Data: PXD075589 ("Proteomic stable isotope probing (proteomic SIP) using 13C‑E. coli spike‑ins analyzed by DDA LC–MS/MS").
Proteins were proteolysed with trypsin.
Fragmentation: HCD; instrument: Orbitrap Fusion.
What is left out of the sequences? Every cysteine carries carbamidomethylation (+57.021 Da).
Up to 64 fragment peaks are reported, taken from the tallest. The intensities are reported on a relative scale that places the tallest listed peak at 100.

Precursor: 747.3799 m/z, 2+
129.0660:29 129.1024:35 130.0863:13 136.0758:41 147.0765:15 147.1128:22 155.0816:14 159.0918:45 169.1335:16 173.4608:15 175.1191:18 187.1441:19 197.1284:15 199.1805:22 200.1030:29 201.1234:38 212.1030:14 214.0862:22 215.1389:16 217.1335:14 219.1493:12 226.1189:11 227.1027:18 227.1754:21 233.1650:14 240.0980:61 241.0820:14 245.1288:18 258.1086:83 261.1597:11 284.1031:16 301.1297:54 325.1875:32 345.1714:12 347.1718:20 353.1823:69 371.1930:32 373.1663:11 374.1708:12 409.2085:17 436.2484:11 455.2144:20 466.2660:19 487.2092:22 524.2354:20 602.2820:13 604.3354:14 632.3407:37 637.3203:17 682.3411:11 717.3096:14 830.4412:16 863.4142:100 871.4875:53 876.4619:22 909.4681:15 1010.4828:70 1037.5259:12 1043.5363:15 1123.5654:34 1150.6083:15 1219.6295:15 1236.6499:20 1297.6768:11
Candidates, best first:
1. EQIIFPEIDFDK [favoured, 65%]
2. EQLIFPEIDFDK [outside chance, 30%]
I/L variants: identical fragment masses.
Neutral mass: 1492.745 Da
Peak labels under the best match: y_1 at 147.1128, y_3 at 409.2085, y_4 at 524.2354, y_5 at 637.3203, y_7 at 863.4142, y_8 at 1010.4828, y_9 at 1123.5654, y_10 at 1236.6499, b_2 at 258.1086, b_3 at 371.1930, y_1-H2O at 129.1024, y_1-NH3 at 130.0863, y_10-NH3 at 1219.6295, b_2-H2O at 240.0980, b_2-NH3 at 241.0820, b_3-H2O at 353.1823, b_4-H2O at 466.2660, internal FPE at 374.1708, internal PEID at 455.2144, internal PEIDF at 602.2820, internal PEIDFD at 717.3096